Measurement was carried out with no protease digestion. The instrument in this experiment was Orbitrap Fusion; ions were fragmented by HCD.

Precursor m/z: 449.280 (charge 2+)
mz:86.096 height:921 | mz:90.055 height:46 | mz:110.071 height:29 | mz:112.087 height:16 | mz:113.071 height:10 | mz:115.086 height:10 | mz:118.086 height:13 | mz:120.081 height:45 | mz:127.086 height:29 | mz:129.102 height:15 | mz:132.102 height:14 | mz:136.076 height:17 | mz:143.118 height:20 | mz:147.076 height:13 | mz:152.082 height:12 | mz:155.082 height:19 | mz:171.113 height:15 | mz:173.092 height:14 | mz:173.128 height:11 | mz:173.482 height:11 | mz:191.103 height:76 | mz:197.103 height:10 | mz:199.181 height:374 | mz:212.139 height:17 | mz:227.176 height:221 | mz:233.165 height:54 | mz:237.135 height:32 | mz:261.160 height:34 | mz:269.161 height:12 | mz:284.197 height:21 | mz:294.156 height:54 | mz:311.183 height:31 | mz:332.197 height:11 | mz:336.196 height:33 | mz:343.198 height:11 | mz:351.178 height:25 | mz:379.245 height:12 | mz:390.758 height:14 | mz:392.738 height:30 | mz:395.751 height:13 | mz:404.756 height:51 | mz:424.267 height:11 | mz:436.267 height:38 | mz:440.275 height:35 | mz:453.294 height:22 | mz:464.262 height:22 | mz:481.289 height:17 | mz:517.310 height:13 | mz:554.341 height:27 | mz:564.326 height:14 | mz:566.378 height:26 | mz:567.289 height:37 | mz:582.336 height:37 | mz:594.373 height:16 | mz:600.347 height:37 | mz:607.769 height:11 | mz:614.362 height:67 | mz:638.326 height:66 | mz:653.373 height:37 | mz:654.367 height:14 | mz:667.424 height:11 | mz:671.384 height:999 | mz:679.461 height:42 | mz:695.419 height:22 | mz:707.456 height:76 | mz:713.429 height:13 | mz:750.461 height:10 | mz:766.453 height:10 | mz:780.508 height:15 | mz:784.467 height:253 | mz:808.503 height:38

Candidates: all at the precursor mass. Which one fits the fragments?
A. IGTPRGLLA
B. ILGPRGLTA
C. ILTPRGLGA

B = ILGPRGLTA.

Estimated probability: 0.99
Ion assignments: 86.096: Imm-L/I, 90.055: y1, 112.087: Imm-R-NH3, 127.086: int(GP-CO), 143.118: int(LG-CO), 155.082: int(GP), 171.113: int(LG), 173.092: y2-H2O, 191.103: y2, 199.181: a2, 227.176: b2, 284.197: b3, 311.183: int(GPR), 336.196: y7²⁺, 343.198: y4-H2O, 392.738: y8²⁺, 395.751: b8-H2O²⁺, 404.756: b8²⁺, 424.267: int(LGPR), 440.275: precursor-H2O²⁺, 517.310: y5, 566.378: a6, 594.373: b6, 614.362: y6, 653.373: y7-H2O, 671.384: y7, 679.461: a7, 707.456: b7, 766.453: y8-H2O, 780.508: a8, 784.467: y8, 808.503: b8